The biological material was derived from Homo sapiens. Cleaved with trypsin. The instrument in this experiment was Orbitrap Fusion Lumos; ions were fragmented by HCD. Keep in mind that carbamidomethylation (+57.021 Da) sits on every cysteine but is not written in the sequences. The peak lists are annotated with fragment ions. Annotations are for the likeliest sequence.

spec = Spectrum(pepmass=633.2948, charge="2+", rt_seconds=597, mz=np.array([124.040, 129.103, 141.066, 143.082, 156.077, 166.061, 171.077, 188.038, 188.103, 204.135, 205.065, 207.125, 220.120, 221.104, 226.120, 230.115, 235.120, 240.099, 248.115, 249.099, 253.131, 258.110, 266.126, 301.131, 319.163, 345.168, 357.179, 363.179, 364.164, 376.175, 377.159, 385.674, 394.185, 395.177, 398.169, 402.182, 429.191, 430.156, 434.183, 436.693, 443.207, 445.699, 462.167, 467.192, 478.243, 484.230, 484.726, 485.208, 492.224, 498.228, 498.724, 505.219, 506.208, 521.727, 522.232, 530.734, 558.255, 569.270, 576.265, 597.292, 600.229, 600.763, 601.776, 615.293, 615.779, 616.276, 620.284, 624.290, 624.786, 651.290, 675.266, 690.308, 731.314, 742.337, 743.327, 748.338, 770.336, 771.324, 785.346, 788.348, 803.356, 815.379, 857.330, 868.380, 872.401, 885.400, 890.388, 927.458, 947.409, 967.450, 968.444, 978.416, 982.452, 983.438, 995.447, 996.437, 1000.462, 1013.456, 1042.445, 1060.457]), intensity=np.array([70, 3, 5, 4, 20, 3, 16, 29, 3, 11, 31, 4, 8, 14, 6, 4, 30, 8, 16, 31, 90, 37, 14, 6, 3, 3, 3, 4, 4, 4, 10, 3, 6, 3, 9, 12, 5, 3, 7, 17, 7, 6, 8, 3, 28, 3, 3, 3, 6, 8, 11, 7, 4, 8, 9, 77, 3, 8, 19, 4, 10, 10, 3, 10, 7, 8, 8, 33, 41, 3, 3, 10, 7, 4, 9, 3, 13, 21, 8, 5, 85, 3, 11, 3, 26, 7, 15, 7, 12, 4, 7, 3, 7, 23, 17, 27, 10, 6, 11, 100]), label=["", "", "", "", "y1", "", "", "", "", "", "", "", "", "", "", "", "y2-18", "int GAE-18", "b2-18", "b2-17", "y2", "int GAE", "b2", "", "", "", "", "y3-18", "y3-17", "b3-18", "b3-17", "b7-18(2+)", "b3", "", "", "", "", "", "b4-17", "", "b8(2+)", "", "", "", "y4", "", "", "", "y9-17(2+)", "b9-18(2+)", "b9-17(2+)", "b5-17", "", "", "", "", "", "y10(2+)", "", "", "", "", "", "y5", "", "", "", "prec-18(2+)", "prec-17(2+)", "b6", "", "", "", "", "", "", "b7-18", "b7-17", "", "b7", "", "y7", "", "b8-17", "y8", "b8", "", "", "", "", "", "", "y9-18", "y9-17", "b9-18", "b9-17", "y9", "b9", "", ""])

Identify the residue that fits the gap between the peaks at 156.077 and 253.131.
Observed difference: 97.054. Matching residue: proline (P). Residue mass: 97.053.

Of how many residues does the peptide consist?
11 residues.

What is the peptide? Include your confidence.
#1 QHQGAEHPQPH - 0.99

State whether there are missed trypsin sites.
The peptide contains none.